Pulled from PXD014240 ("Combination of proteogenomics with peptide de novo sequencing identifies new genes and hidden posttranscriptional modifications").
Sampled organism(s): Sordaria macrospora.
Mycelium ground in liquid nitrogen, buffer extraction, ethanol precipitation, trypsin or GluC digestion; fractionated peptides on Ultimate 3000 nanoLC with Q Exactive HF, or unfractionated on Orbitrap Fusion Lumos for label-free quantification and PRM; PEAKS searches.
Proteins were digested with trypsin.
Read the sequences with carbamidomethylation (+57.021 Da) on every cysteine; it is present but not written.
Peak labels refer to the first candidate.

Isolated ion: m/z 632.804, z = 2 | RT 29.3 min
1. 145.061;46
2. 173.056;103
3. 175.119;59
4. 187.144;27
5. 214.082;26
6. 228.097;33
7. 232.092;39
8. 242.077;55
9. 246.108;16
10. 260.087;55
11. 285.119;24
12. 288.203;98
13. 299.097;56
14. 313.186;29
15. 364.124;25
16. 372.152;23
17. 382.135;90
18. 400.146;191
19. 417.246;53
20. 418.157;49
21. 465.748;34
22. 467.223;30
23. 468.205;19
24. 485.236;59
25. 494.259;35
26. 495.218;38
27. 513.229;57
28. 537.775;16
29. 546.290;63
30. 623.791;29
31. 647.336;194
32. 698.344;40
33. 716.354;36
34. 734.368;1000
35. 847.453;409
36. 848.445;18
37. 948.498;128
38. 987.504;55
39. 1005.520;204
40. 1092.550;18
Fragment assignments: 175.119 (y1), 288.203 (y2), 417.246 (y3), 546.290 (y4), 647.336 (y5), 734.368 (y6), 847.453 (y7), 948.498 (y8), 1005.520 (y9), 1092.550 (y10), 173.056 (b2), 260.087 (b3), 418.157 (b5), 716.354 (y6-18), 465.748 (y8-18^2), 987.504 (y9-18), 494.259 (y9-18^2), 537.775 (y10-18^2), 242.077 (b3-18), 299.097 (b4-18), 400.146 (b5-18), 513.229 (b6-18), 145.061 (a2), 232.092 (a3), 228.097 (internal SGT-18), 246.108 (internal SGT)
Sequence: DGSGTISTEELR
Confidence in the match: very strong
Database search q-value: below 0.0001; Order taken from the database: D1-G2